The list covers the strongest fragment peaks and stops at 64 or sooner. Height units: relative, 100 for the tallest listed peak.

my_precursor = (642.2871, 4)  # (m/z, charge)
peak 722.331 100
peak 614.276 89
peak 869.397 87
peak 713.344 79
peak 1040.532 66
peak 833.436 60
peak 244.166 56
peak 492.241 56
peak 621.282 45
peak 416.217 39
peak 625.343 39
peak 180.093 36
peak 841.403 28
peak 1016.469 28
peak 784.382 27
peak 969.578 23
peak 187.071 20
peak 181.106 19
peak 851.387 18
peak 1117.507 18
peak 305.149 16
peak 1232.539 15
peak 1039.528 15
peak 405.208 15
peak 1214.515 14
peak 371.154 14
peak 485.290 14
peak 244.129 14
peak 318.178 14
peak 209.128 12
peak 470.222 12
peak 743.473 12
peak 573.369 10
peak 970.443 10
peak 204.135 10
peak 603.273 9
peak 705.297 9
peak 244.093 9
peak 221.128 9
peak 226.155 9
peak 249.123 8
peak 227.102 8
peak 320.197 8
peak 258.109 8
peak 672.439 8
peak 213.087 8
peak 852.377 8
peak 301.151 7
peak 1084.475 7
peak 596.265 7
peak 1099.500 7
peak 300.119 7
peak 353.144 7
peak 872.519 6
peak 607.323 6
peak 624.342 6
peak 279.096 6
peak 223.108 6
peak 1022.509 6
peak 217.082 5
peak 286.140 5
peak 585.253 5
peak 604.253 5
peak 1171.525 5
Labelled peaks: 204.135 = y2 +GK, 318.178 = y3 +N, 405.208 = y4 +S, 492.241 = y5 +S, 621.282 = y6 +E, 722.331 = y7 +T, 869.397 = y8 +F, 1016.469 = y9 +F, 1117.507 = y10 +T, 1232.539 = y11 +D, 244.129 = b2 +KD, 614.276 = b6, 713.344 = b7 +V, 784.382 = b8 +A, 841.403 = b9 +G, 970.443 = b10 +E, 1171.525 = b13 +GGS, 301.151 = y3-NH3, 603.273 = y6-H2O, 604.253 = y6-NH3, 705.297 = y7-NH3, 851.387 = y8-H2O, 852.377 = y8-NH3, 1099.500 = y10-H2O, 227.102 = b2-NH3, 596.265 = b6-H2O, 187.071 = internal GE, 213.087 = internal DP, 217.082 = internal DT, 221.128 = internal TF-CO, 244.093 = internal GEG, 249.123 = internal TF, 258.109 = internal AGE, 279.096 = internal YD, 300.119 = internal PDS, 371.154 = internal PDSA, 470.222 = internal PDSAV
Potential peptides:
* KDPDSAVAGEGGSYDTFFTESSNGK (high, 99%)
Calculated monoisotopic mass: 2565.1143 Da | Intensity explained: 62% | Cleavages seen: 17 of 24 | Source protein: Tubulin alpha chain (SMACR_04628, A0A8S9A4Y9) | Residues the ladder does not order: K1-D2, P3-A6, G11-S13, G24-K25

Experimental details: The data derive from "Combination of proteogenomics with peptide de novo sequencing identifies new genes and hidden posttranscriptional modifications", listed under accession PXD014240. Source species: Sordaria macrospora. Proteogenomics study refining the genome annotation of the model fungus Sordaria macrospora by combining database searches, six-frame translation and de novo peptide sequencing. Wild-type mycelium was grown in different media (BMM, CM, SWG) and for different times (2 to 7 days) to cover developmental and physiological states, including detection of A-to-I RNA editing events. Experimental condition: strain: R19027 (wild type); genotype: wild type; genome: PRJNA391581; material: mycelium; time: 7 days; medium: BMM liquid medium; method: trypsin digestion, pH 8. The digestion used trypsin.